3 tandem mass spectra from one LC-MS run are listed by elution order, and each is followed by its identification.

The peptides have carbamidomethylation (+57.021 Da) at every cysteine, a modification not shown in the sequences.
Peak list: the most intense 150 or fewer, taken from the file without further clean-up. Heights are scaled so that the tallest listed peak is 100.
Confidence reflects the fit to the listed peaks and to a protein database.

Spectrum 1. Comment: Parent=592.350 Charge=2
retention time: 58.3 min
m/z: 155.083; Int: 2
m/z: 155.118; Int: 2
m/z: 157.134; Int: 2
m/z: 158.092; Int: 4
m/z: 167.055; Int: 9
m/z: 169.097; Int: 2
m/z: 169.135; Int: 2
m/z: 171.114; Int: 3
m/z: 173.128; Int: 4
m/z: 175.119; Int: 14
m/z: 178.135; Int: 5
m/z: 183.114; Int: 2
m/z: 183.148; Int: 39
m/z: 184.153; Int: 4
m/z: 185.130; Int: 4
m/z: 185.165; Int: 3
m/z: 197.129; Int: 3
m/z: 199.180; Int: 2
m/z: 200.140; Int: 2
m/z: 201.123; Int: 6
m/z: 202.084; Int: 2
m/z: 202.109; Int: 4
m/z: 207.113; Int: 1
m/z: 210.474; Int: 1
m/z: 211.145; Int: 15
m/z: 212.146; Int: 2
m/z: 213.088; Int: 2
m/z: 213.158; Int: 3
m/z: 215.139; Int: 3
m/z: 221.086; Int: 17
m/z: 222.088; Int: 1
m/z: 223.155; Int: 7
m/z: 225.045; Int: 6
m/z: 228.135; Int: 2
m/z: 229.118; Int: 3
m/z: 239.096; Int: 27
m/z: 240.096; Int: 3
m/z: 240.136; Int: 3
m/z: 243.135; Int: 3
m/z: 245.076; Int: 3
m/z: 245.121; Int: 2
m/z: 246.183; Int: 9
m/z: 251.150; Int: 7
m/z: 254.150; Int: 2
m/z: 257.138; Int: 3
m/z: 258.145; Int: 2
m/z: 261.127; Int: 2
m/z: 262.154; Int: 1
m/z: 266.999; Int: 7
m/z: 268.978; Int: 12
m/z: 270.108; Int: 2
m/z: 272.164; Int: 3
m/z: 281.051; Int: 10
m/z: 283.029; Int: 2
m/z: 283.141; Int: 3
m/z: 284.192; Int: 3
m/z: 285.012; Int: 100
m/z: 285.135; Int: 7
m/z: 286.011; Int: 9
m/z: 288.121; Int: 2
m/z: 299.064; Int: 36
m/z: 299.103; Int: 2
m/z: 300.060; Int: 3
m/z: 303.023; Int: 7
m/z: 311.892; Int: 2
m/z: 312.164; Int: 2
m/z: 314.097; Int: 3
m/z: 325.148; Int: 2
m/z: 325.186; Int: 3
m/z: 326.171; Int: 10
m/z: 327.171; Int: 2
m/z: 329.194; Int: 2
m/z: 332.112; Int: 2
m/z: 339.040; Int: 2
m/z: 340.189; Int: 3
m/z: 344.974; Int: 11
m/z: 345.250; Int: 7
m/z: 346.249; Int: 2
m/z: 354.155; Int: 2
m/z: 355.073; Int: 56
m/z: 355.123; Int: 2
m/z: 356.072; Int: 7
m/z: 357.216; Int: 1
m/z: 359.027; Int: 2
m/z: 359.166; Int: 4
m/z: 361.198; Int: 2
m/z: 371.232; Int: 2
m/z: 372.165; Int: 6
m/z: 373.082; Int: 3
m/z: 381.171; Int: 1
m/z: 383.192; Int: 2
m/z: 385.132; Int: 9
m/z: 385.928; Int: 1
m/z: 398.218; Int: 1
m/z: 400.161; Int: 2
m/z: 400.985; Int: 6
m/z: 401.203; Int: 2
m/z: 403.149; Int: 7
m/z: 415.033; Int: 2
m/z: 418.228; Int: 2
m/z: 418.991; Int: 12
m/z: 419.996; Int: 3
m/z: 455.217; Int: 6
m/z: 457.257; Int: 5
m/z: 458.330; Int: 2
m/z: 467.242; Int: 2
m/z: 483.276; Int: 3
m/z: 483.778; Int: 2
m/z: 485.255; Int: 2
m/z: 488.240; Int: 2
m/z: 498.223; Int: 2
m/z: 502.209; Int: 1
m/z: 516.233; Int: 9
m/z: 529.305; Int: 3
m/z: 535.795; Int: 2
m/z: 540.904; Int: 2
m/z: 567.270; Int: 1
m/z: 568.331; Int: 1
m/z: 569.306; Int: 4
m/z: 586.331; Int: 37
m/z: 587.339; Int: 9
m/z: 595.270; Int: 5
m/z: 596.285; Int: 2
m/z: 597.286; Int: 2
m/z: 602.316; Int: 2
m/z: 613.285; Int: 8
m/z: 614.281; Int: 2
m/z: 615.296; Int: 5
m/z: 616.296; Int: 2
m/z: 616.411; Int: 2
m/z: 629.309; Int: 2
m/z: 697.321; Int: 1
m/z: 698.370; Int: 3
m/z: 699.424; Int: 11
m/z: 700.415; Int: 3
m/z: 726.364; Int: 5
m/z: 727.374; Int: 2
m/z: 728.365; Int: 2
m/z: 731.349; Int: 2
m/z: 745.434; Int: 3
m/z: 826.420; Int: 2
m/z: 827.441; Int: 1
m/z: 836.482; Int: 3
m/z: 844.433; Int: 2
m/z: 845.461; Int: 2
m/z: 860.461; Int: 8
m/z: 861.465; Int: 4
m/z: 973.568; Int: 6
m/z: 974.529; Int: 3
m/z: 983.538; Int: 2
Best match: IPLDESAIVVK
Estimated confidence: fairly high
Close rivals: nothing close
Modifications: none; Molecular formula: C54H94N12O17; Backbone bonds with an ion: 7 of 10; Neutral mass: 1182.685 Da
Annotated peaks: 183.15 = a2, 184.15 = a2 isotope, 211.15 = b2, 212.15 = b2 isotope, 246.18 = y2, 345.25 = y3, 458.33 = y4, 616.41 = y6, 698.37 = a7, 726.36 = b7, 745.43 = y7, 860.46 = y8, 861.47 = y8 isotope, 973.57 = y9

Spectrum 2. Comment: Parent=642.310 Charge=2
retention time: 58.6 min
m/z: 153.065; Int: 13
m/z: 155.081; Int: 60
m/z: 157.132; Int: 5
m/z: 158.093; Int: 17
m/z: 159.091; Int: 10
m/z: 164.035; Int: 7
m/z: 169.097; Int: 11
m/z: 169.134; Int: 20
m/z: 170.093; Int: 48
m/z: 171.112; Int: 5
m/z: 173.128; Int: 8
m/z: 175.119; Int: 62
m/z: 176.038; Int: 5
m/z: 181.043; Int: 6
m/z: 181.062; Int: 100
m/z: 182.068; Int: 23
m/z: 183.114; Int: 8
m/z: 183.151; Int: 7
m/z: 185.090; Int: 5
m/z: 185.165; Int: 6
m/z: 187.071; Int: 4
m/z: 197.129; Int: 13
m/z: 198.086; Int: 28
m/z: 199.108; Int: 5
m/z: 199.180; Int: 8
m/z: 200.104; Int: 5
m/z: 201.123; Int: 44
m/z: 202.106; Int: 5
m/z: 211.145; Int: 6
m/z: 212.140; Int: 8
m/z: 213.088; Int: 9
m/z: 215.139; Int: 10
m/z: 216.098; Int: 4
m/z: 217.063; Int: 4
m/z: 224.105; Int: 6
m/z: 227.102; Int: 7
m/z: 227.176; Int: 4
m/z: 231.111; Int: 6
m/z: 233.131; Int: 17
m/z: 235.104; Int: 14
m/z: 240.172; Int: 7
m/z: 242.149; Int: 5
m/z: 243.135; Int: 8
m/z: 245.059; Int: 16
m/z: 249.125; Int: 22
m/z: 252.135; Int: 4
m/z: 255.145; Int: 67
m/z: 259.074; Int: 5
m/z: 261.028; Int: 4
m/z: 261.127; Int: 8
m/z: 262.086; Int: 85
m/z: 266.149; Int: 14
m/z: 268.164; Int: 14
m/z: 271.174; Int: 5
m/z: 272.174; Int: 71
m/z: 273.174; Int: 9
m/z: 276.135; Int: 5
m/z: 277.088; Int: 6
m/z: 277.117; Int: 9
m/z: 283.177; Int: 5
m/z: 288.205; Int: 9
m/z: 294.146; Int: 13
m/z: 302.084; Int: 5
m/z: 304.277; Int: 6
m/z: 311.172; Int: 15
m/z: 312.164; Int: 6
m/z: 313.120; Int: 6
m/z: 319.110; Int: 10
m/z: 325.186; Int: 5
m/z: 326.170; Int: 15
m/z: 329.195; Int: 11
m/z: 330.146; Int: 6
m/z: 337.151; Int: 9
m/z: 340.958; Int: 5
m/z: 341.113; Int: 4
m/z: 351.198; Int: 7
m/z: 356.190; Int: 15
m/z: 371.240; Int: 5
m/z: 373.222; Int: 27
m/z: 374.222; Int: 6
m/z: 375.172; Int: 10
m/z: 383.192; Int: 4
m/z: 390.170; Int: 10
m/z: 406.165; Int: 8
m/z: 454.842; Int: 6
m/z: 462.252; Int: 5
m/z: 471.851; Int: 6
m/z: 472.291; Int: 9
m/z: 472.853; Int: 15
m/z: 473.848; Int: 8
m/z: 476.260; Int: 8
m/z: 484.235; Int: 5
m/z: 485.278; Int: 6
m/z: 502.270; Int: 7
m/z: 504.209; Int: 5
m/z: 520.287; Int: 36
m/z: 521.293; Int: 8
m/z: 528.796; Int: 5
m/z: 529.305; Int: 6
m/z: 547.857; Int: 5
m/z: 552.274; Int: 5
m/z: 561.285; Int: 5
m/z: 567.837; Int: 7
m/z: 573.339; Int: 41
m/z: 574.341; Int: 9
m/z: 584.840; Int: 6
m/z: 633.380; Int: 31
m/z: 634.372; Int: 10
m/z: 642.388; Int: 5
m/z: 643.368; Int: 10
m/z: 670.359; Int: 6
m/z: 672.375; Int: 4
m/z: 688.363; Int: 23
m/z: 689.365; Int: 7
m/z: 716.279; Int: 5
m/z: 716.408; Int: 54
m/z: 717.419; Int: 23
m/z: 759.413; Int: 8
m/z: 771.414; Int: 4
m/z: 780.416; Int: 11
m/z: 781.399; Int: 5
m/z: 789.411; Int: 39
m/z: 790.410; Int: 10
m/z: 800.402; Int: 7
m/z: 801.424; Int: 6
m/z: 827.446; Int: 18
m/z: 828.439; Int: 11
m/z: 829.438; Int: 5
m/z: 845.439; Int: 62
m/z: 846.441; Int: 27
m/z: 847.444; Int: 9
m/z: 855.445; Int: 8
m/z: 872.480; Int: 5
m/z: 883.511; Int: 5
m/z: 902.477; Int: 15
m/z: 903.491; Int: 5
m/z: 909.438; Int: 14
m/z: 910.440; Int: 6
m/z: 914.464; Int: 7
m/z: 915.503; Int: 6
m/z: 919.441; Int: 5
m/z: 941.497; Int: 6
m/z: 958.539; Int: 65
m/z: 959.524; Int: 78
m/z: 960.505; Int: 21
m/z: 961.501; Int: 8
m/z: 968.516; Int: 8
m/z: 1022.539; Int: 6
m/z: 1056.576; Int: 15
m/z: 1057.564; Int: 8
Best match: NM[Oxidation]LEM[Oxidation]IFTPR
Estimated confidence: high
Close rivals: nothing close
Modifications: oxidation on M2 and oxidation on M5; Molecular formula: C55H90N14O17S2; Backbone bonds with an ion: 8 of 9; Neutral mass: 1282.605 Da
Annotated peaks: 158.09 = y1-NH3, 175.12 = y1, 198.09 = b2-CH4SO, 245.06 = b2-NH3, 255.15 = y2-NH3, 262.09 = b2, 272.17 = y2, 311.17 = b3-CH4SO, 356.19 = y3-NH3, 373.22 = y3, 374.22 = y3 isotope, 375.17 = b3, 390.17 = internal M[Oxidation]LE, 502.27 = y4-H2O, 504.21 = b4, 520.29 = y4, 521.29 = y4 isotope, 633.38 = y5, 716.41 = y6-CH4SO, 780.42 = y6, 909.44 = y7, 910.44 = y7 isotope, 958.54 = y8-CH4SO, 1022.54 = y8

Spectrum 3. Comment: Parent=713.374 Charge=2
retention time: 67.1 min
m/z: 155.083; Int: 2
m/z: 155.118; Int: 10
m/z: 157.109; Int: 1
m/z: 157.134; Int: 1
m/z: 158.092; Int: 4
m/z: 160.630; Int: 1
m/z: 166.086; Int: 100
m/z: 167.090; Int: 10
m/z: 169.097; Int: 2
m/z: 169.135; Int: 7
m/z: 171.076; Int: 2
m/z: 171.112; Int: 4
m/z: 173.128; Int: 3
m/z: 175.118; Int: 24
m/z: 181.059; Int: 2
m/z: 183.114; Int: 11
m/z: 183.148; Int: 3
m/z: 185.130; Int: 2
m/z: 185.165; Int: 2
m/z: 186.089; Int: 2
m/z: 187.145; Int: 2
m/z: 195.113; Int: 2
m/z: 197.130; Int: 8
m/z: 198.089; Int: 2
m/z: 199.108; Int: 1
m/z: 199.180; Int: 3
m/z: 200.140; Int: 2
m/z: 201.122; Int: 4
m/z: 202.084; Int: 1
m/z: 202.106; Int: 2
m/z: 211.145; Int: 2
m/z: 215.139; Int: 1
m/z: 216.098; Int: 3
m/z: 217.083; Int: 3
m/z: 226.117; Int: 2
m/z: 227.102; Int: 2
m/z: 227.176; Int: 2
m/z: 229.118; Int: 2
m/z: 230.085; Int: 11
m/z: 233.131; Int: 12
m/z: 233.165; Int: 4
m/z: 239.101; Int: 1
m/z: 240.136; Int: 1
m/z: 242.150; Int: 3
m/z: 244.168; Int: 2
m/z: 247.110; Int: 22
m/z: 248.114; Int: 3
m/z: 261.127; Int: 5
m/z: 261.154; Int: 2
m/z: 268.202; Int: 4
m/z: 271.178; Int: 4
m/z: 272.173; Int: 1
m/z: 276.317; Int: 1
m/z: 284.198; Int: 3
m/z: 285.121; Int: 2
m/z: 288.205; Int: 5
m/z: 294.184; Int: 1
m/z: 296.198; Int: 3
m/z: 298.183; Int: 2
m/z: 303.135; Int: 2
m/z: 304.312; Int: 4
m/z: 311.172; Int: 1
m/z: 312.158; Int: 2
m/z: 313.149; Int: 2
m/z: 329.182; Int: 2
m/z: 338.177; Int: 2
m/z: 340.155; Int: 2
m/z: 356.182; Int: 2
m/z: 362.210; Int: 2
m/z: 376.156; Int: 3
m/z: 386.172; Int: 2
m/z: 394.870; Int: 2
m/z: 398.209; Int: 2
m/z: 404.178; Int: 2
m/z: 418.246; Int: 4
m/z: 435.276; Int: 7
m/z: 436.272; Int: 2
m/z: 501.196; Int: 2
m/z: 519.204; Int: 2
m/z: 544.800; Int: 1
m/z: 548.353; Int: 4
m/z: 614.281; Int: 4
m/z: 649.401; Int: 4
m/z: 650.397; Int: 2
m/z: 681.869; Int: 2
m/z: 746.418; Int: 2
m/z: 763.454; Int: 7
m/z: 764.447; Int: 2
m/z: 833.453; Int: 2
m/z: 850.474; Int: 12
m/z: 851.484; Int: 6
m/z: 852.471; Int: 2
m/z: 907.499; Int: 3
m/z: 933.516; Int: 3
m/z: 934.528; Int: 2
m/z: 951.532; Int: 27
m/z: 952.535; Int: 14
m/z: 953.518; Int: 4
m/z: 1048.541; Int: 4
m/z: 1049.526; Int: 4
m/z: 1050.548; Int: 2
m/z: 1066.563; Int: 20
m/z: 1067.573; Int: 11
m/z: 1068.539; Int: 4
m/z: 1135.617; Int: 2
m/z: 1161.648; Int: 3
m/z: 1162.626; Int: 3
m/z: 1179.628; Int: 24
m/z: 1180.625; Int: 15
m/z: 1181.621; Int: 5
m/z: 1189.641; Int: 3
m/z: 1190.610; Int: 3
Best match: VM[Oxidation]LDTSNTLFLR
Estimated confidence: high
Close rivals: nothing close
Modifications: oxidation on M2; Molecular formula: C62H104N16O20S; Backbone bonds with an ion: 10 of 11; Neutral mass: 1424.733 Da
Annotated peaks: 157.11 = y1-H2O, 158.09 = y1-NH3, 175.12 = y1, 183.11 = b2-CH4SO, 247.11 = b2, 248.11 = b2 isotope, 271.18 = y2-NH3, 288.21 = y2, 296.20 = b3-CH4SO, 311.17 = internal NTL-H2O, 329.18 = internal NTL, 404.18 = internal TSNT, 418.25 = y3-NH3, 435.28 = y3, 548.35 = y4, 649.40 = y5, 746.42 = y6-NH3, 763.45 = y6, 833.45 = y7-NH3, 850.47 = y7, 851.48 = y7 isotope, 933.52 = y8-H2O, 934.53 = y8-H2O isotope, 951.53 = y8, 952.54 = y8 isotope, 1048.54 = y9-H2O, 1049.53 = y9-NH3, 1066.56 = y9, 1067.57 = y9 isotope, 1161.65 = y10-H2O, 1162.63 = y10-NH3, 1179.63 = y10, 1180.63 = y10 isotope, 1181.62 = y10 2nd isotope

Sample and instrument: Source organism: Homo sapiens. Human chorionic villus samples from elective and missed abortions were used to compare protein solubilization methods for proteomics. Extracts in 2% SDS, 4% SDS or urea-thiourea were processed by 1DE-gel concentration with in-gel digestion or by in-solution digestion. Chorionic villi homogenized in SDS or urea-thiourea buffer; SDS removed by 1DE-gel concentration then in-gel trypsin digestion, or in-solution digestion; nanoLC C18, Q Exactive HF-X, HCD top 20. The sample: material: chorionic villus. The proteins had been digested by trypsin.